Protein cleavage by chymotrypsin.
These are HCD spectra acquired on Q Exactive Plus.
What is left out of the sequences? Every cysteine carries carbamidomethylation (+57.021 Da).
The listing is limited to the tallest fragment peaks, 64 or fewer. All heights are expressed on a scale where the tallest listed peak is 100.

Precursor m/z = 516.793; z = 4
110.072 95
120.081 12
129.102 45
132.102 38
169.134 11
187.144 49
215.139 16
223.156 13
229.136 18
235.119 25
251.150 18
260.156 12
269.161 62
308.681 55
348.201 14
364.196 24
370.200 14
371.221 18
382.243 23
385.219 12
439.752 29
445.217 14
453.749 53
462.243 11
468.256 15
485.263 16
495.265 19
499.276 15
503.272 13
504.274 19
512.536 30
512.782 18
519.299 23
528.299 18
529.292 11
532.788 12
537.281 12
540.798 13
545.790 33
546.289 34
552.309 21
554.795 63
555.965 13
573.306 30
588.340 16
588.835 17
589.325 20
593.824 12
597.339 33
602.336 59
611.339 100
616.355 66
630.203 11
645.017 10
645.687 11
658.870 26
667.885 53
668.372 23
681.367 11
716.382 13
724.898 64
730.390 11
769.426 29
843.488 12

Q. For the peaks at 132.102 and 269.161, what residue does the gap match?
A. The separation is 137.059, consistent with histidine (H) at residue mass 137.059.

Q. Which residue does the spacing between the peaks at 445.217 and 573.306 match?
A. The interval measures 128.089 and matches lysine (K), residue mass 128.095.

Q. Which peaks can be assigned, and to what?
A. 132.102 [y1], 269.161 [y2], 382.243 [y3], 519.299 [y4], 260.156 [y4^2], 616.355 [y5], 308.681 [y5^2], 730.390 [y6], 843.488 [y7], 445.217 [b4], 573.306 [b5], 769.426 [b7], 385.219 [b7^2], 453.749 [b8^2], 504.274 [b9^2], 554.795 [b10^2], 370.200 [b10^3], 611.339 [b11^2], 667.885 [b12^2], 724.898 [b13^2], 645.017 [b17^3], 251.150 [y2-H2O], 495.265 [b9-H2O^2], 545.790 [b10-H2O^2], 546.289 [b10-NH3^2], 602.336 [b11-H2O^2], 658.870 [b12-H2O^2], 716.382 [b13-NH3^2], 512.536 [precursor-NH3^4], 187.144 [int(TI-CO)], 215.139 [int(TI)], 235.119 [int(PH)], 348.201 [int(PHI)], 462.243 [int(LNPH)], 485.263 [int(PHIH)], 110.072 [immonium H]

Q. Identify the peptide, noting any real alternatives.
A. SRNSKPVHTTILNPHIHL (firm)

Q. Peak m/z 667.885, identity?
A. The ion b12^2 gives the peak at m/z 667.885; it corresponds to the first 12 residues (SRNSKPVHTTIL), charge 2+.

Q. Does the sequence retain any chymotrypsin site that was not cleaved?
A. 1, after L12.